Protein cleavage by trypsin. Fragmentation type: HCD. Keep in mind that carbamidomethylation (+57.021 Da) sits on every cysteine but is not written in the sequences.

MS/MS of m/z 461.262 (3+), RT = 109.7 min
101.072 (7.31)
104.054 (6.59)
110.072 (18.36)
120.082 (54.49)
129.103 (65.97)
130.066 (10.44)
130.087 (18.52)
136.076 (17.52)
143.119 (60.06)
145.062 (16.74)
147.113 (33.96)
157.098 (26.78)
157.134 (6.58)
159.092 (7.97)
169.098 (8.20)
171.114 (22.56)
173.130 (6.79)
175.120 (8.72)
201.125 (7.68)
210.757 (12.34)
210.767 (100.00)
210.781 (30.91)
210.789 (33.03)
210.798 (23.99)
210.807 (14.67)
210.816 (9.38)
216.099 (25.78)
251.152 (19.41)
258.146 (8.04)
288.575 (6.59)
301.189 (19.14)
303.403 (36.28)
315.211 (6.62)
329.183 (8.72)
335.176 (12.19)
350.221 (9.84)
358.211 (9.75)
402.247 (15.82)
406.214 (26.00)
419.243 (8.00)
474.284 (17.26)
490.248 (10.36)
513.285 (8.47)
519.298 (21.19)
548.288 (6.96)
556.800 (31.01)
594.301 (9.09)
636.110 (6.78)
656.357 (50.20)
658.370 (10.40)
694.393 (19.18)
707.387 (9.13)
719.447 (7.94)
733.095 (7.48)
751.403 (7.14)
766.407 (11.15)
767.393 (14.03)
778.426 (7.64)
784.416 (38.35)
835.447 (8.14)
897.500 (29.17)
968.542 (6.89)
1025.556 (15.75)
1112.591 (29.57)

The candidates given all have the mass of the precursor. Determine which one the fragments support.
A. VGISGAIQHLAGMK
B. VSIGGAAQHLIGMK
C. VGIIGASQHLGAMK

A: VGISGAIQHLAGMK. The matched b and y ions number 13 for A, 6 for B and 8 for C.

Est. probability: 99%
Assignments:
129.103 → a(2)
656.357 → y(6)
784.416 → y(7)
147.113 → y(1)
556.800 → y(11)++
1112.591 → y(11)
897.500 → y(8)
157.098 → b(2)
406.214 → y(4)
216.099 → internal SGA
519.298 → y(5)
130.087 → y(1)-NH3
110.072 → H immonium
1025.556 → y(10)
767.393 → y(7)-NH3
335.176 → y(3)
329.183 → internal ISGA
513.285 → y(10)++
258.146 → internal GIS
101.072 → Q immonium
548.288 → y(11)-NH3++
968.542 → y(9)
104.054 → M immonium